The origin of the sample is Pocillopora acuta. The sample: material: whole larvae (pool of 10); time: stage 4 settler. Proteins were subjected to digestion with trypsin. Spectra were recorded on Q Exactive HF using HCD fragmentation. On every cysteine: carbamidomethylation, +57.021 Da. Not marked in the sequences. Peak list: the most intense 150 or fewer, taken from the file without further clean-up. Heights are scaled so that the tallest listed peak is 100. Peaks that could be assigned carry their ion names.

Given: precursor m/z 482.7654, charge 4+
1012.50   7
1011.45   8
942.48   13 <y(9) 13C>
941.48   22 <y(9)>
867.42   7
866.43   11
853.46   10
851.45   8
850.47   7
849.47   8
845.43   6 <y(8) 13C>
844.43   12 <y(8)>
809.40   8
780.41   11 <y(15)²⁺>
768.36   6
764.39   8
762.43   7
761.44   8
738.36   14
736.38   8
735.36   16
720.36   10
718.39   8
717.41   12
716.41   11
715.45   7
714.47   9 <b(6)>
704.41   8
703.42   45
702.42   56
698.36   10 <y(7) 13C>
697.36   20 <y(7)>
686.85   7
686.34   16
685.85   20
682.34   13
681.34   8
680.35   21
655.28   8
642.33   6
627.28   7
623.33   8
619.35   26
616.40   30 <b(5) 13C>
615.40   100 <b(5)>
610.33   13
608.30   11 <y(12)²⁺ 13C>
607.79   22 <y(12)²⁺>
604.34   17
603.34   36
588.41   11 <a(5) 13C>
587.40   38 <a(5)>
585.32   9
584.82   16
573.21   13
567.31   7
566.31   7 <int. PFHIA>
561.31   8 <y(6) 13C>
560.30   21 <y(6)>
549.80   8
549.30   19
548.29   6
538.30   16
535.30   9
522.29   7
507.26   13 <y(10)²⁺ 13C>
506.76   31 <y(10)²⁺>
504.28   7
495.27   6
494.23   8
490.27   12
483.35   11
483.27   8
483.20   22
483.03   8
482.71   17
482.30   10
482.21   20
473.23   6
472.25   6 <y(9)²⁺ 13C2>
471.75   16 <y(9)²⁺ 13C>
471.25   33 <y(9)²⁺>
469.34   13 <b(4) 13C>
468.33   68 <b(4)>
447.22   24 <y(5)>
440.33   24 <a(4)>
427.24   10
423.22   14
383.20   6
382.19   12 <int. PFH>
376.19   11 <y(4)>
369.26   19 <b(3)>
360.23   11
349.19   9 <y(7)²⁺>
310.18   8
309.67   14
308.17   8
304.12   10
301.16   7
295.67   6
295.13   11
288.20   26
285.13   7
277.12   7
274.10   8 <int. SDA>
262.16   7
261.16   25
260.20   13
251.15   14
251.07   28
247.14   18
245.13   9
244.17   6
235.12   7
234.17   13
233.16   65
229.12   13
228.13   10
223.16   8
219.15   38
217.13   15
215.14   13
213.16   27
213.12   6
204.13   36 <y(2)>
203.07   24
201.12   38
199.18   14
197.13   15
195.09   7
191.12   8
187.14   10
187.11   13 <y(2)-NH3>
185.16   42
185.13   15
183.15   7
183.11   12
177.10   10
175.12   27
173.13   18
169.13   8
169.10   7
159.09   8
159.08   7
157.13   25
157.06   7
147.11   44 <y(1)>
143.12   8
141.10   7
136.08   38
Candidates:
* RLVVFVSDAPFHIAGDGK, confident, 99%
Precursor error: +0.5 ppm
Bond coverage: 13 of 17
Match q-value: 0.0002
Observed mass: 1927.032 Da